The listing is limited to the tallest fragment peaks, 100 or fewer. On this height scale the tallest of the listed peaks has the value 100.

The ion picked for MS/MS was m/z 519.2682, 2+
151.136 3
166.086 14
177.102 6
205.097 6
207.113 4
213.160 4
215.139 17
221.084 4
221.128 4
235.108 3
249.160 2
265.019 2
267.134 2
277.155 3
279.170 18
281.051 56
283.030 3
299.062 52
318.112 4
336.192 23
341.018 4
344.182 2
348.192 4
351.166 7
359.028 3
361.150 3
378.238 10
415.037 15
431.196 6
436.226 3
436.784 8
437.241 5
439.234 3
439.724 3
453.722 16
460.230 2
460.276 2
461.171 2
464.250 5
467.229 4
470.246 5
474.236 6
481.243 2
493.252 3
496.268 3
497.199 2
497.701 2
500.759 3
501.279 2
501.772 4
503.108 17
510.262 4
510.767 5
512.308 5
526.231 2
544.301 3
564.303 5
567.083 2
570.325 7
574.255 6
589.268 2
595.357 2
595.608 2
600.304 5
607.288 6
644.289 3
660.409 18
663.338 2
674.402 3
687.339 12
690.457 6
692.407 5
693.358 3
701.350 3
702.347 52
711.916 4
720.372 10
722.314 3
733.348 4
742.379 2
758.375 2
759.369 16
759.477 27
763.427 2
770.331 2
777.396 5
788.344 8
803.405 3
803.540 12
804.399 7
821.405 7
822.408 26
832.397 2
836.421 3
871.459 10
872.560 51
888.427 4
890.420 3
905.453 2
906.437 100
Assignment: [Gln->pyro-Glu]-QYAKDIGFI
Estimated confidence: 0.99
Mods: cyclisation to pyroglutamate on the N-terminus | Formula: C50H72N10O14 | Intensity explained: 29% | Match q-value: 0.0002 | From protein: Small ribosomal subunit protein uS14 (RPS29, P62273) | Position in protein: 45-53 | Species: Homo sapiens | Measured neutral mass: 1036.522 Da | Stretches of unproven order: Q1-K4
Peak annotations:
| m/z | ion |
|---|---|
| 279.170 | y2 |
| 336.192 | y3 |
| 564.303 | y5 |
| 474.236 | b4 |
| 589.268 | b5 |
| 702.347 | b6 |
| 759.369 | b7 |
| 906.437 | b8 |
| 453.722 | b8++ |
| 888.427 | b8-H2O |
| 510.262 | prec-H2O++ |
| 510.767 | prec-H2O++ isotope |
Probable co-eluting peptide: AYLKAIVLF [z=2] - y1 166.086, b2 235.108, b3 348.192, y3 378.238, b6 660.409, y6 690.457, b7 759.477, y7 803.540, b8 872.560

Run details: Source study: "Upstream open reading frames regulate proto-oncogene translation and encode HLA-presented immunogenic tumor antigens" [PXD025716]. Organism: Homo sapiens. Recorded for this sample: material: CD34-enriched hematopoietic progenitor cells from mobilized blood; clinical group: benign (no hematological malignancy); extract: HLA class I peptides (W6/32 immunoaffinity); method: nano-LC-MS/MS, Orbitrap Fusion Lumos, CID, positive. Sample preparation did not include digestion with a protease. The fragmentation method was CID.